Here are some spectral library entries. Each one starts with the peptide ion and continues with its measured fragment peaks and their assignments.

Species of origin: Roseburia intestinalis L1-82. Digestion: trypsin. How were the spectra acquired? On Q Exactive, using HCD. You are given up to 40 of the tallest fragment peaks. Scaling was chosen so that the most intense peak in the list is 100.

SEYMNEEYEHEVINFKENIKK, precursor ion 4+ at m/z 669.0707
185.128;9,
189.087;100 (a2),
199.071;6 (b2-H2O),
216.098;8 (int NE-CO),
217.082;81 (b2),
219.113;56,
226.082;7 (int NE-H2O),
244.092;20 (int NE),
246.090;9 (int MN),
247.107;7,
265.118;7,
267.117;49 (int YM-CO),
275.207;13 (y2),
295.111;10 (int YM),
359.028;5,
361.025;7,
373.135;11 (int NEE),
380.145;16 (b3),
485.270;5 (int KENI),
502.336;7 (y4),
559.214;6 (int EYEH),
631.377;13 (y5),
721.693;5 (y17^3+),
749.923;9 (y12^2+),
759.472;10 (y6),
814.450;5 (y13^2+),
861.485;6,
895.976;10 (y14^2+),
906.543;8 (y7),
960.495;8 (y15^2+),
1008.986;6,
1020.583;12 (y8),
1025.017;8 (y16^2+),
1030.415;7,
1073.523;6 (y17-NH3^2+),
1082.039;14 (y17^2+),
1082.541;22 (y17^2+ 13C),
1133.667;9 (y9),
1232.734;6 (y10),
1362.791;5
Confidence in the match: 99%

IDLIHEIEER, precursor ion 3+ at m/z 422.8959
92.139;3,
102.055;5 (imm E),
110.071;89 (imm H),
112.087;4 (imm R-NH3),
120.081;9,
129.102;9,
138.066;3,
147.113;4,
157.133;4,
158.092;5 (y1-NH3),
166.061;9,
175.119;30 (y1),
183.113;14,
197.128;6,
199.180;12,
201.123;59 (a2),
223.155;4 (int IH-CO),
229.118;44 (b2),
234.124;5,
239.113;6 (int HE-CO),
249.097;5 (int HE-H2O),
251.150;14 (int IH),
267.108;18 (int HE),
304.161;37 (y2),
364.234;4 (int LIH),
380.192;8 (int IHE),
388.687;4,
406.698;100 (y6^2+),
433.204;13 (y3),
463.240;18 (y7^2+),
479.261;7 (int DLIH),
509.235;5 (int HEIE),
519.783;5 (y8^2+),
546.288;29 (y4),
577.295;22 (y9^2+),
608.302;6,
657.320;8 (y5-H2O),
675.330;49 (y5),
812.388;58 (y6),
925.473;10 (y7)
Confidence in the match: 99%

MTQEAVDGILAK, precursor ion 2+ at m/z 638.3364
101.071;81 (imm Q),
102.055;16 (imm E),
104.053;57 (imm M),
110.072;51,
119.082;16,
120.081;26,
129.102;79 (y1-H2O),
130.086;29 (y1-NH3),
136.076;55,
143.118;11,
147.113;51 (y1),
160.079;66,
169.097;12,
175.119;15,
197.092;12,
200.139;14 (y2-H2O),
205.101;40 (a2),
212.102;17 (int TQ-H2O),
214.119;25,
215.085;17 (b2-H2O),
218.150;40 (y2),
230.113;37 (int TQ),
233.095;26 (b2),
240.097;15 (int QE-H2O),
258.109;21 (int QE),
286.139;18 (int AVD),
312.119;12,
329.144;17 (int QEA),
331.233;30 (y3),
343.144;24 (b3-H2O),
359.155;13 (int TQE),
470.264;15,
501.340;40 (y5),
513.285;30 (y10-H2O^2+),
616.366;100 (y6),
715.433;36 (y7),
786.473;47 (y8),
804.381;12,
805.384;15,
915.513;35 (y9)
Confidence in the match: 99%

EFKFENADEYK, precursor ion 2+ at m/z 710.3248
101.071;3,
101.108;3 (imm K),
102.055;3 (a1),
120.081;11 (imm F),
129.102;100 (y1-H2O),
130.086;13 (y1-NH3),
136.076;23 (imm Y),
147.113;21 (y1),
218.150;8,
226.118;4,
231.113;6,
244.129;5,
249.123;13 (a2),
249.159;11,
276.170;4 (int FK),
277.118;3 (b2),
277.154;3,
289.187;5,
310.176;13 (y2),
421.208;5 (y3-H2O),
439.219;3 (y3),
534.272;4 (b4-H2O),
552.282;3 (b4),
554.246;3 (y4),
572.270;6 (y9^2+),
625.283;3 (y5),
649.319;3,
653.853;3,
658.388;4,
701.319;4 (parent-H2O^2+),
701.819;5 (parent-H2O^2+ 13C),
739.324;6 (y6),
771.472;5,
868.367;7 (y7),
900.514;6,
979.485;3,
1015.437;15 (y8),
1143.526;3 (y9),
1143.635;5,
1179.601;4
Confidence in the match: 99%